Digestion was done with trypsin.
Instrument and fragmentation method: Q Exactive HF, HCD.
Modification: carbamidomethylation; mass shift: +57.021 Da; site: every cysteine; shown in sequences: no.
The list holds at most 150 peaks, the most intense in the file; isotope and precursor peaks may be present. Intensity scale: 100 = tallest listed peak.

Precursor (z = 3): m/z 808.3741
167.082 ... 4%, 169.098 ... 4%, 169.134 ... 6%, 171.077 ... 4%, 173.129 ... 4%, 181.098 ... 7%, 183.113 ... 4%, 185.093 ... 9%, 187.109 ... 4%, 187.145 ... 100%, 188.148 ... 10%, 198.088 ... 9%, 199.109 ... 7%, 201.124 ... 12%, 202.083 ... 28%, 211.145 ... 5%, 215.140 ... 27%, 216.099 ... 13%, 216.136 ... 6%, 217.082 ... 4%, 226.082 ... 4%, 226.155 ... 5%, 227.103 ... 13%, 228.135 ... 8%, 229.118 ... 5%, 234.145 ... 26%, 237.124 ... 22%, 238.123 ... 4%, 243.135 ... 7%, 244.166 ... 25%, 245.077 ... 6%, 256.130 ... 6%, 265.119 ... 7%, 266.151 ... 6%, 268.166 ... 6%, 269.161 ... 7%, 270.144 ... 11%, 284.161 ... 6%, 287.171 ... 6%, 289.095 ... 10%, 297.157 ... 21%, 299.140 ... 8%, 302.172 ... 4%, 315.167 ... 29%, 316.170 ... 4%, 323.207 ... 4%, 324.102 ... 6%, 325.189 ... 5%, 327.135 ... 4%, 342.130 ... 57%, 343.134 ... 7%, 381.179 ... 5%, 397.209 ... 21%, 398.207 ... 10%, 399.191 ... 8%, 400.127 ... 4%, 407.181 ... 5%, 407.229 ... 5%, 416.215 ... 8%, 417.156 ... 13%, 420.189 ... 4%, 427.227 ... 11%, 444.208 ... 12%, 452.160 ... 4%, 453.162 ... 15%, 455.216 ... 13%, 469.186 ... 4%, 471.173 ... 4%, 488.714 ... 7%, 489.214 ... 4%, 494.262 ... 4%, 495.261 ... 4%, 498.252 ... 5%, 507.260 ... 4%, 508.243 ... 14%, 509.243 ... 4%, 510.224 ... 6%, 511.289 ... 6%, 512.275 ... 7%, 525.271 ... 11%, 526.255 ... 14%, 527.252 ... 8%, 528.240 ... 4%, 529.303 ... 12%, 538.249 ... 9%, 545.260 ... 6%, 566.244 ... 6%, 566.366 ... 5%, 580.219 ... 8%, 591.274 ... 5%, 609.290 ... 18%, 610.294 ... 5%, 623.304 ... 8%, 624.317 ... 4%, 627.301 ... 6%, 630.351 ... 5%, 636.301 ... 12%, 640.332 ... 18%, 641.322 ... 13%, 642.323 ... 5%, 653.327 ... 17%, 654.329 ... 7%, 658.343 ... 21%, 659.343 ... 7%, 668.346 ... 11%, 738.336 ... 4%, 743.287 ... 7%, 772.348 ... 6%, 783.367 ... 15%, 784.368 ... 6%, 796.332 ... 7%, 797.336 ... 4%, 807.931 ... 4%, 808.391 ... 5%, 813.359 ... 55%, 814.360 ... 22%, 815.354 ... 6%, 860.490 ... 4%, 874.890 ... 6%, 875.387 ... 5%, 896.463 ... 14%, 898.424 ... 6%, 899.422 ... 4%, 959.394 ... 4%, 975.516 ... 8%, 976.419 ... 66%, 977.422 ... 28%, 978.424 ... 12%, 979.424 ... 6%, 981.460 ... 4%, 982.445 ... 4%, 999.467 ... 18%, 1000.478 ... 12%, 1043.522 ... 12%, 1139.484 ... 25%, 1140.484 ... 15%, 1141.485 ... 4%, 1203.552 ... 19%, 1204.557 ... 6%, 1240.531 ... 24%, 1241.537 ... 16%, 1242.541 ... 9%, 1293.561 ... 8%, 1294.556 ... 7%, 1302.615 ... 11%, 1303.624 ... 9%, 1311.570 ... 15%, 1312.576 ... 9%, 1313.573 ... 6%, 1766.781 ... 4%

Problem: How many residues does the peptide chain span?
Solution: 20 residues long.

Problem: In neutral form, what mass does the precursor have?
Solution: 2422.100 Da, the result of (m/z minus 1.00728) times 3.

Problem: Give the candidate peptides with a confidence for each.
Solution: TISNLEPEDIATYYCQQYSK
Est. probability: 99%

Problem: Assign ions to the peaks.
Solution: 173.129 [int(IS-CO)], 183.113 [int(IS-H2O)], 187.145 [a2+], 188.148 [a2+ isotope], 199.109 [y3++], 201.124 [int(IS)], 202.083 [int(SN)], 215.140 [b2+], 216.136 [y2-H2O+], 217.082 [int(ED-CO)], 227.103 [int(EP)], 228.135 [int(NL)], 229.118 [int(DI)], 234.145 [y2+], 237.124 [int(TY-CO)], 243.135 [int(LE)], 245.077 [int(ED)], 265.119 [int(TY)], 284.161 [b3-H2O+], 289.095 [int(CQ)], 297.157 [int(ISN-H2O)], 299.140 [int(YY-CO)], 302.172 [b3+], 315.167 [int(ISN)], 316.170 [int(ISN) isotope], 324.102 [int(YC)], 327.135 [int(YY)], 342.130 [int(PED)], 343.134 [int(PED) isotope], 397.209 [y3+], 398.207 [b4-H2O+], 399.191 [b4-NH3+], 407.181 [y6++], 416.215 [b4+], 417.156 [int(CQQ)], 420.189 [int(QQY)], 444.208 [int(SNLE)], 452.160 [int(YCQ)], 455.216 [int(PEDI)], 471.173 [int(EPED)], 488.714 [y7++], 489.214 [y7++ isotope], 507.260 [y4-H2O+], 508.243 [y4-NH3+], 509.243 [y4-NH3+ isotope], 511.289 [b5-H2O+], 512.275 [b5-NH3+], 525.271 [y4+], 526.255 [int(PEDIA)], 529.303 [b5+], 580.219 [int(YCQQ)], 627.301 [int(PEDIAT)], 630.351 [a6+], 636.301 [y5-NH3+], 640.332 [b6-H2O+], 641.322 [b6-NH3+], 642.323 [b6-NH3+ isotope], 653.327 [y5+], 654.329 [y5+ isotope], 658.343 [b6+], 659.343 [b6+ isotope], 796.332 [y6-NH3+], 797.336 [y6-NH3+ isotope], 813.359 [y6+], 814.360 [y6+ isotope], 959.394 [y7-NH3+], 976.419 [y7+], 977.422 [y7+ isotope], 978.424 [y7+ 2nd isotope], 979.424 [y7+ 3rd isotope], 981.460 [b9-H2O+], 982.445 [b9-NH3+], 999.467 [b9+], 1000.478 [b9+ isotope], 1139.484 [y8+], 1140.484 [y8+ isotope], 1141.485 [y8+ 2nd isotope], 1240.531 [y9+], 1241.537 [y9+ isotope], 1242.541 [y9+ 2nd isotope], 1293.561 [y10-H2O+], 1294.556 [y10-H2O+ isotope], 1311.570 [y10+], 1312.576 [y10+ isotope], 1313.573 [y10+ 2nd isotope]